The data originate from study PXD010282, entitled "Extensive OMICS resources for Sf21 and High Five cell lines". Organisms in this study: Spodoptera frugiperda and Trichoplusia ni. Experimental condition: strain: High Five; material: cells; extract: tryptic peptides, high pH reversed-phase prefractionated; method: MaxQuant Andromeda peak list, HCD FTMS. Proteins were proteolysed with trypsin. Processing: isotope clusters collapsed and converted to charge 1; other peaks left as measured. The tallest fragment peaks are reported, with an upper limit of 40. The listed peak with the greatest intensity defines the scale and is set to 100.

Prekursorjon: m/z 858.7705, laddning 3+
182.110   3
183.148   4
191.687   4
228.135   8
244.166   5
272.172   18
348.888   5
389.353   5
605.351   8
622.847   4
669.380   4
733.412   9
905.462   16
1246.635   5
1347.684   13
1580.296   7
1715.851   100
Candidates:
1. LNSPIEMSELITNNIGDQPHVPR | 90%
Elemental formula: C110H180N32O37S; Error: -0.4 ppm; Explained intensity: 35%; Protein match: Tyrosine-protein kinase receptor (LOC113497147, A0A7E5VW47); Location: 566-588; Precursor neutral mass: 2573.290 Da
Marked peaks:
182.110   3 (n/a)
183.148   4 (n/a)
191.687   4 (n/a)
228.135   8 (b2)
244.166   5 (n/a)
272.172   18 (y2)
348.888   5 (n/a)
389.353   5 (n/a)
605.351   8 (y5)
622.847   4 (n/a)
669.380   4 (n/a)
733.412   9 (y6)
905.462   16 (y8)
1246.635   5 (y11)
1347.684   13 (y12)
1580.296   7 (n/a)
1715.851   100 (n/a)